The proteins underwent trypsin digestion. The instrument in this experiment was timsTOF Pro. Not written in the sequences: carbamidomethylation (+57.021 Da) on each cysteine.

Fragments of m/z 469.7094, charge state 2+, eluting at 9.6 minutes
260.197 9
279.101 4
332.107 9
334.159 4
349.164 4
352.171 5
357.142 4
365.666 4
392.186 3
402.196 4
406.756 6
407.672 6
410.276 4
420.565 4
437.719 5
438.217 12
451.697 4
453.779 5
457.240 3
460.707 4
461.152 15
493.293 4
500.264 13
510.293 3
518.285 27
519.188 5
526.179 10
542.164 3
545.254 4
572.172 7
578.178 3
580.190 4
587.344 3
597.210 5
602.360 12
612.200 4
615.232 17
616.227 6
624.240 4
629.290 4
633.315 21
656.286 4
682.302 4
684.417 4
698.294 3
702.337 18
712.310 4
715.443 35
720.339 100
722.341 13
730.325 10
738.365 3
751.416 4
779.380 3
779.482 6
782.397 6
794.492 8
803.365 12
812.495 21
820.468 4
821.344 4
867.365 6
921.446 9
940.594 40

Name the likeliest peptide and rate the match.
AM[+15.9949]SDEELK (0.99)

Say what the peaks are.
{"260.197": "y2", "332.107": "int(SDE)", "357.142": "b4-CH4SO", "460.707": "precursor-H2O++", "461.152": "int(SDEE)", "500.264": "y4-H2O", "518.285": "y4", "633.315": "y5", "702.337": "y6-H2O", "720.339": "y6", "867.365": "y7"}